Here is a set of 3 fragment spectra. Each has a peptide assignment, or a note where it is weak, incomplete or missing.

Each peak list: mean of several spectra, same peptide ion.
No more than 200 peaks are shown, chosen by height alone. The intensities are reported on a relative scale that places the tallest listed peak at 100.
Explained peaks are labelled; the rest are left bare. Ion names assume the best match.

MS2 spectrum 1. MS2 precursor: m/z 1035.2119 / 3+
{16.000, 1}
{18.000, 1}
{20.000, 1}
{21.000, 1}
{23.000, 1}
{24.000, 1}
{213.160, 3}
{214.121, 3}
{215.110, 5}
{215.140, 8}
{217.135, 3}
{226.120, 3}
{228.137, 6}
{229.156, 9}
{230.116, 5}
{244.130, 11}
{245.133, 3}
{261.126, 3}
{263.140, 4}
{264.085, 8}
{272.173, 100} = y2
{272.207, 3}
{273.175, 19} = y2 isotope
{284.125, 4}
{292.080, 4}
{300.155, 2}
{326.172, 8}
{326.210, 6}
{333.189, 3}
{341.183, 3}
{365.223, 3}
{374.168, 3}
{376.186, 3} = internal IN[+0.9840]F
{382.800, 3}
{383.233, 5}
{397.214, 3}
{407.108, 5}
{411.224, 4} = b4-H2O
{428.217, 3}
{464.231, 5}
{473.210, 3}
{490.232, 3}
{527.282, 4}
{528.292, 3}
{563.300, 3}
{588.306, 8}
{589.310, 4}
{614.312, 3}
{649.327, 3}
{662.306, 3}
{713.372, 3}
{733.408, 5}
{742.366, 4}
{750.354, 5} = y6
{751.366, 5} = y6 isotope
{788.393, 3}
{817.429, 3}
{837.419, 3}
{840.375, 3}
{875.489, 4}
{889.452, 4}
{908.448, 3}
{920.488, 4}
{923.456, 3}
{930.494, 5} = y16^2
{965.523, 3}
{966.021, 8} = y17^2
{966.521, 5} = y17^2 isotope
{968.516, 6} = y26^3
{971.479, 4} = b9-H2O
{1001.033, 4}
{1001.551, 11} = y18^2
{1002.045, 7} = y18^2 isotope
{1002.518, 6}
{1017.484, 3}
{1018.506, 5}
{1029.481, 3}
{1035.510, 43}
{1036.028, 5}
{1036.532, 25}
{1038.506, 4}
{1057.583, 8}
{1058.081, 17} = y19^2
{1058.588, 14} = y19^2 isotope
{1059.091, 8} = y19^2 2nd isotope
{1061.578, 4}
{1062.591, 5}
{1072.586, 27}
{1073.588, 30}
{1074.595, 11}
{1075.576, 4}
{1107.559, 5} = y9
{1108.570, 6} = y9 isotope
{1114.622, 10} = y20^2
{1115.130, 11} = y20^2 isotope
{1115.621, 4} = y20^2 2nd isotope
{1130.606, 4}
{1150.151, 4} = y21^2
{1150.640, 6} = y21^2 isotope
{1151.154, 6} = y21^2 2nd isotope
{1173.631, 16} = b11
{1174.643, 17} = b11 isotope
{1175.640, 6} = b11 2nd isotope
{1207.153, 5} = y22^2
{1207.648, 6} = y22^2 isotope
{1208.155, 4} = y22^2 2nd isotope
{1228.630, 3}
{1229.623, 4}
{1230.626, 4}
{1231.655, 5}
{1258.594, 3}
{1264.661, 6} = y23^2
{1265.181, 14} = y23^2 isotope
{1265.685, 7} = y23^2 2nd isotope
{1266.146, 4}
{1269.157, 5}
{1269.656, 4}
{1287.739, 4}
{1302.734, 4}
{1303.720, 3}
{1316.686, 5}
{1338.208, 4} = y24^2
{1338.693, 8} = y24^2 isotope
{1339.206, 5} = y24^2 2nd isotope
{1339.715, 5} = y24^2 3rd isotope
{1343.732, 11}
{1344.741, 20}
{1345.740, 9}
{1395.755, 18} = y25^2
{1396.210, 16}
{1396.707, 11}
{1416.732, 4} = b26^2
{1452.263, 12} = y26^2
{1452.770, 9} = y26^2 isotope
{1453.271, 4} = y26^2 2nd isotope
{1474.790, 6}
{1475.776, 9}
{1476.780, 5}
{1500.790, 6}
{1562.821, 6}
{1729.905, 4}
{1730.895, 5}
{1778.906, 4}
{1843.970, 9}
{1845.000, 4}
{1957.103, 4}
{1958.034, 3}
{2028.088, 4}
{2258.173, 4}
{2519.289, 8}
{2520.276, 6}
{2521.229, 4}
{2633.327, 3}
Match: TVIN[+0.9840]FDNAIIAAGSRPIQ[+0.9840]LPFIPHEDPR, probability 0.85 / TVINFDN[+0.9840]AIIAAGSRPIQ[+0.9840]LPFIPHEDPR, probability 0.10
Formula: C141H219N37O42
Calculated mass: 3102.6138 Da
Source protein: Dihydrolipoyl dehydrogenase (lpdA, P0A9P0)

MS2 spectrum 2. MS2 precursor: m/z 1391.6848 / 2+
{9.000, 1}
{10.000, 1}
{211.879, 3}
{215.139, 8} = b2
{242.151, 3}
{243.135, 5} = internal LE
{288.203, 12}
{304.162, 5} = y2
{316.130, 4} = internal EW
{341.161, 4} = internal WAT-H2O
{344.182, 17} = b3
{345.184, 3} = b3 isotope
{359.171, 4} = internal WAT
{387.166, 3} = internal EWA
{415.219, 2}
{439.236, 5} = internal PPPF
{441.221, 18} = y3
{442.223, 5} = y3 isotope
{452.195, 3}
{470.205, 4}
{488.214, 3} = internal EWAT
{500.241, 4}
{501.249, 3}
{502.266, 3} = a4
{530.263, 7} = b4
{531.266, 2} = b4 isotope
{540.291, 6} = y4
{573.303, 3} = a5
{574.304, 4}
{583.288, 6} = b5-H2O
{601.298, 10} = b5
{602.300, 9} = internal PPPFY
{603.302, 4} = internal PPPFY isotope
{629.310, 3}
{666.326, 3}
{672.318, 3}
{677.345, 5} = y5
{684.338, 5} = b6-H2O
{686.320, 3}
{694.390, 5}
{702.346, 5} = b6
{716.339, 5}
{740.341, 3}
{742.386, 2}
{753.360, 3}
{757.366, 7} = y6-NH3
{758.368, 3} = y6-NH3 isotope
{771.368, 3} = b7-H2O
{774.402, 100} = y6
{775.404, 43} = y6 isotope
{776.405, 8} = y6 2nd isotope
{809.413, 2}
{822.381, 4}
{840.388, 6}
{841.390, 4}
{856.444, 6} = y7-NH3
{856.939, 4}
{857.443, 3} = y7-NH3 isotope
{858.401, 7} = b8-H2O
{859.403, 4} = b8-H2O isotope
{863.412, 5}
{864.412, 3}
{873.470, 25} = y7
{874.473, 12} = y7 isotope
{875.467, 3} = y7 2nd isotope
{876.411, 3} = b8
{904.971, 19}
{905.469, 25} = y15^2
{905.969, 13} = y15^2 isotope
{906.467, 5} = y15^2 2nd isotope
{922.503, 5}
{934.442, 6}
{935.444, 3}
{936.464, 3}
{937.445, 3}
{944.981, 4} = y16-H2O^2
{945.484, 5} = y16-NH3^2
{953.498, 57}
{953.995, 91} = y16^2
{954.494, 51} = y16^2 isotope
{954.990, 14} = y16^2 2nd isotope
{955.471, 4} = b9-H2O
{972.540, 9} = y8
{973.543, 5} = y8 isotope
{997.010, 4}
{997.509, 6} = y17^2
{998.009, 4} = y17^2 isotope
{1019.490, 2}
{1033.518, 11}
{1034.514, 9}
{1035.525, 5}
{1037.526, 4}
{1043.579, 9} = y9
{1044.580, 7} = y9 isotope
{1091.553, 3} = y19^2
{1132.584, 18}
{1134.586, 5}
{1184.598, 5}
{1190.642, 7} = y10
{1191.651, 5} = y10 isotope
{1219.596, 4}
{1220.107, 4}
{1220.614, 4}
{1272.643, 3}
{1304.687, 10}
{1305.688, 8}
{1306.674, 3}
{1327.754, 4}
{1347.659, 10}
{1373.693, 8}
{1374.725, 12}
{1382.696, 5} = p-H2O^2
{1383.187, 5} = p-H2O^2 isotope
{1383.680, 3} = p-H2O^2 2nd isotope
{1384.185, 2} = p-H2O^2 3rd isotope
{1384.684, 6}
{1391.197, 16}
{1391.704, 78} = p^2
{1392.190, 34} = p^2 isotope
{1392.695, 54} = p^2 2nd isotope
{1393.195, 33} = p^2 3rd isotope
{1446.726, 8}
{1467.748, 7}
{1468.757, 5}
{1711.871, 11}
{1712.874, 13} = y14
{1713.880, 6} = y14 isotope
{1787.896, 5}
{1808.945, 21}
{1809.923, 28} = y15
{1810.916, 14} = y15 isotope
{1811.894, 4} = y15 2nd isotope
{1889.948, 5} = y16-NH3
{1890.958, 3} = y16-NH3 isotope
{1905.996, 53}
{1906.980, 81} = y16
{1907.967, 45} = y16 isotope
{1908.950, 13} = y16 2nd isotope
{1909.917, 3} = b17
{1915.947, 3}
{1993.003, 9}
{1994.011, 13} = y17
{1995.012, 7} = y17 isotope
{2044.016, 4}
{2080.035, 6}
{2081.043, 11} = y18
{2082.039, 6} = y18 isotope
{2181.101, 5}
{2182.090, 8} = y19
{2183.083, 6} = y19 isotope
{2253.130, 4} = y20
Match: TLEWATSSPPPFYN[+0.9840]FAVVPHVHER, probability 0.99
Formula: C131H184N32O36
Calculated mass: 2781.3551 Da
Source protein: Cytochrome bo(3) ubiquinol oxidase subunit 1 (cyoB, P0ABI8)

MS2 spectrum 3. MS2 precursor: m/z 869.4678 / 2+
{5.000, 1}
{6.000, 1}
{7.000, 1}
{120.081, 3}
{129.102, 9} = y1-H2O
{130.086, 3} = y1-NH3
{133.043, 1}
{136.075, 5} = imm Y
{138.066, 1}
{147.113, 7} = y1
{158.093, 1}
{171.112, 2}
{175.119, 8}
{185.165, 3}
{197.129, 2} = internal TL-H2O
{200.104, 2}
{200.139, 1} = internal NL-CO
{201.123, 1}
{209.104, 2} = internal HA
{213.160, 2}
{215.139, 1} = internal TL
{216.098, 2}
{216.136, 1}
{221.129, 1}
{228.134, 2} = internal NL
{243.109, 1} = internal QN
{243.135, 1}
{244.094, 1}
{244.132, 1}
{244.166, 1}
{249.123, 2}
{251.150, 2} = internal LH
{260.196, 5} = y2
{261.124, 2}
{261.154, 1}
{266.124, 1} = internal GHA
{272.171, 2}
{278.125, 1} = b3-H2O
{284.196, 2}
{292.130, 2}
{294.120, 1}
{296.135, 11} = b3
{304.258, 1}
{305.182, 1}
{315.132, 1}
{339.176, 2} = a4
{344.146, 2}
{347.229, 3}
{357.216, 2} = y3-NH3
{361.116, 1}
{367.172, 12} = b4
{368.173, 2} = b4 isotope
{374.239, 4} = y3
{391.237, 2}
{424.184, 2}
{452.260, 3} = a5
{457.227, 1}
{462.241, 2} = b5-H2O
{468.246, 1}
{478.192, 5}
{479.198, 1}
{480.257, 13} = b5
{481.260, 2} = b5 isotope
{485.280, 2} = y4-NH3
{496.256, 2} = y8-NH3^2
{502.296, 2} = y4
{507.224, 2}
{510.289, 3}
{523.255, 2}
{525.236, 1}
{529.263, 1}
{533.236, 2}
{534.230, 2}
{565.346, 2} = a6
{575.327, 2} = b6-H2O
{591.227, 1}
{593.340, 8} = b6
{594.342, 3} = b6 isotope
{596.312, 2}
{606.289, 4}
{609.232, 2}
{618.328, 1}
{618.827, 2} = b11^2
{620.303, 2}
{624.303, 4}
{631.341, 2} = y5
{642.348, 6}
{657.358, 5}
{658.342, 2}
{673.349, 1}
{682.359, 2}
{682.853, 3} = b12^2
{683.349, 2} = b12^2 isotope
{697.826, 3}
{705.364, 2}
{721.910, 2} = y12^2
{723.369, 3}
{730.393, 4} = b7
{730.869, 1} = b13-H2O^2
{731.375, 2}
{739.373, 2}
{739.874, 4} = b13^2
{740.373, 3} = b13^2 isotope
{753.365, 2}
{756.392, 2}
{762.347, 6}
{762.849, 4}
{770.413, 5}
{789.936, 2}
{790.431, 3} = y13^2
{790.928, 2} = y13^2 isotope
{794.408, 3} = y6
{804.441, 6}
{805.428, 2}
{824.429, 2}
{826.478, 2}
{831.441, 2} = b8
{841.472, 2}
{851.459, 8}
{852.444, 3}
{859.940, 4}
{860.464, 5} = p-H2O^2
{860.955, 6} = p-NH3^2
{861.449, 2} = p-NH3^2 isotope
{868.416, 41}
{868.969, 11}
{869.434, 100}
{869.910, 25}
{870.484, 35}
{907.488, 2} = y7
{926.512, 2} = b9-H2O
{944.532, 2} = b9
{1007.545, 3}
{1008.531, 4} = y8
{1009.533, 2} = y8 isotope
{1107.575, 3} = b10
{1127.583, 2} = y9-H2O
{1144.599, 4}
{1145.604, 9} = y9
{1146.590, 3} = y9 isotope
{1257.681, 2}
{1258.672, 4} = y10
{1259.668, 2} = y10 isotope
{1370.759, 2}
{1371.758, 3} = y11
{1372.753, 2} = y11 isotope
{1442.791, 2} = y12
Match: TGHALLHTLYQ[+0.9840]QNLK, probability 0.60 / TGHALLHTLYQQN[+0.9840]LK, probability 0.35
Source protein: Succinate dehydrogenase flavoprotein subunit (sdhA, P0AC41)

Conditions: Source organism: Escherichia coli. Fragment ions were generated by HCD.